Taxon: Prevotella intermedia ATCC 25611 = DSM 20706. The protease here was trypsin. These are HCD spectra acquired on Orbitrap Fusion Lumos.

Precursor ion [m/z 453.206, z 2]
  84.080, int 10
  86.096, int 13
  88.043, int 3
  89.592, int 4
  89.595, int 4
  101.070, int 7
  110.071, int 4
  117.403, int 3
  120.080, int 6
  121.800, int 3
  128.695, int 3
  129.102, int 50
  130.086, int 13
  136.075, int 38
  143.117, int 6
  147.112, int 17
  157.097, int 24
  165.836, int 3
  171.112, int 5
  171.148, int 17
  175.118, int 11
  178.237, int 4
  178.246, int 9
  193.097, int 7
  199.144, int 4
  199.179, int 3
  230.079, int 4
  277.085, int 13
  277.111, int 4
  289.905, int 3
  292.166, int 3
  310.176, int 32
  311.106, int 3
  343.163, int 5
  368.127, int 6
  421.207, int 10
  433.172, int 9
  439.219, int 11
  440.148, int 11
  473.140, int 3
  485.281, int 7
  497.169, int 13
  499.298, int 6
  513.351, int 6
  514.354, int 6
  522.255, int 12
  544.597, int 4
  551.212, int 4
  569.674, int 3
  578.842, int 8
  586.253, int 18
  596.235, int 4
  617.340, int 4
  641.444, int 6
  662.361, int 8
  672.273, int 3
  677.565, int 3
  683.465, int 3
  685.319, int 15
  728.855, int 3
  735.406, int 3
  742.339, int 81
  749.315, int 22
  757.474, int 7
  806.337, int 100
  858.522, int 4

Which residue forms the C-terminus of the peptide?
K, that is, lysine.

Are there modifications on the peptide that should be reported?
Yes, this peptide carries oxidation on M4.

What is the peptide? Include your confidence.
{"VGYM[Oxidation]EYK": 0.99}

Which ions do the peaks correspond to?
84.080	K-NH3 immonium
129.102	a2
130.086	y1-NH3
136.075	Y immonium
147.112	y1
157.097	b2
277.085	internal M[Oxidation]E
292.166	a3
310.176	y2
311.106	internal YM[Oxidation]
368.127	internal GYM[Oxidation]
421.207	y3-H2O
439.219	y3
440.148	internal YM[Oxidation]E
497.169	internal GYM[Oxidation]E
522.255	y4-CH4SO
586.253	y4
596.235	b5
685.319	y5-CH4SO
742.339	y6-CH4SO
749.315	y5
806.337	y6

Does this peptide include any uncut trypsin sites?
It has none.

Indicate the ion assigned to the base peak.
The annotation at m/z 806.337 is y6, which stands for the last 6 residues (GYMEYK), charge 1+.